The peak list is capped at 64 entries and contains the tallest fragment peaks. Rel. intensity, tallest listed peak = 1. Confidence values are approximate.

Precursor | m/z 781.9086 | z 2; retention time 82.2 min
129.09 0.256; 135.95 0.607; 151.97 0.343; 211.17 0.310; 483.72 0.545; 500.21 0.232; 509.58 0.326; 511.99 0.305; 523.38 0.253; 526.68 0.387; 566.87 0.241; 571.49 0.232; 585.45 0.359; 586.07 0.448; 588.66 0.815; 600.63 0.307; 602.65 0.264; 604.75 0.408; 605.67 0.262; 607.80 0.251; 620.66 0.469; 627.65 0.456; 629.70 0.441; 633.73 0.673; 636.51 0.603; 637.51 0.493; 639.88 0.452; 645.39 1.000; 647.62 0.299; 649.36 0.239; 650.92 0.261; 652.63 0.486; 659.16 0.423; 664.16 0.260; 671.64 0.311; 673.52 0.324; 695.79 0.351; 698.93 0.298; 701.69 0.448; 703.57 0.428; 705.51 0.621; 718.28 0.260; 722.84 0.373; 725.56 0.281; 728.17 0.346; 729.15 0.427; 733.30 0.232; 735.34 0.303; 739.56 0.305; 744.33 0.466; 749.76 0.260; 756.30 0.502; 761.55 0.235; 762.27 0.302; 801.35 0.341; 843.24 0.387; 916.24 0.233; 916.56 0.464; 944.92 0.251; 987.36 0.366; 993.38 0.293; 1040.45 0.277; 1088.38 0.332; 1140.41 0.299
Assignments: y6 at 645.39; y7 at 744.33; y8 at 801.35; y9 at 916.56; y10 at 987.36; y11 at 1088.38; b6 at 647.62; b7 at 762.27; y1-18 at 129.09
Suggested sequence: TLLM(ox)TADGVPSNSIK, probability 90%
Elemental formula: C66H115N17O24S
Theoretical neutral mass: 1561.8022 Da
Precursor mass error: +0.3 ppm
Explained intensity: 16%
Bond coverage: 6 of 14
Source protein: BON domain-containing protein (H16_A3577, Q0K5T6)
Location: 157-171
Order not shown by the fragments: T1-M4, P10-K15

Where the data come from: Taxon: Cupriavidus necator H16. Cupriavidus necator was grown in bioreactors on different H2:CO2 gas ratios (1:1, 3:1, 8:1) to study single cell protein and PHB production. Cell pellets were sampled on days 0, 1 and 7 for label-free proteomics to compare protein expression across gas ratios and time. Cell lysis and trypsin digestion by pressure cycling; nanoLC 240 min on Ultimate 3000 with Orbitrap Fusion Lumos, data-dependent OT-IT acquisition; label-free quantification in Proteome Discoverer. Protease: trypsin. Data acquired on Orbitrap Fusion Lumos. Fragment masses are of low resolution, good to about 0.5 m/z.